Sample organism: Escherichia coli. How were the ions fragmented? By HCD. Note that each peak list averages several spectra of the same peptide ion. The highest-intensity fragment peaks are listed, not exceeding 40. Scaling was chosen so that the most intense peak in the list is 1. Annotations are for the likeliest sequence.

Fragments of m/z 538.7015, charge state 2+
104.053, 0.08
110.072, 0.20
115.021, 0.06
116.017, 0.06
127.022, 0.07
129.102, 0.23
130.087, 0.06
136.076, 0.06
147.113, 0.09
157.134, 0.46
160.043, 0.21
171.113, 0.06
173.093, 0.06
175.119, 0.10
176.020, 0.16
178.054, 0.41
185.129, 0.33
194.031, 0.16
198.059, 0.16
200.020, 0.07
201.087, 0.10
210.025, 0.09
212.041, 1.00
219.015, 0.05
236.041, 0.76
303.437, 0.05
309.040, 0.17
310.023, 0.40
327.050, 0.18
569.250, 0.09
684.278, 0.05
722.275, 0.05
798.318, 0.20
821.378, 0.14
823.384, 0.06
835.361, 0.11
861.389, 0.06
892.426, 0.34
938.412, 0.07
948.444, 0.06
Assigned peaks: imm(M) = 104.053, y1 = 175.119, y4 = 569.250, y5 = 684.278, y6 = 798.318
Peptide matches:
1. M[+15.9949]MNDSFC[+57.0215]R, 0.60
2. MM[+15.9949]NDSFC[+57.0215]R, 0.30
Protein's organism: Escherichia coli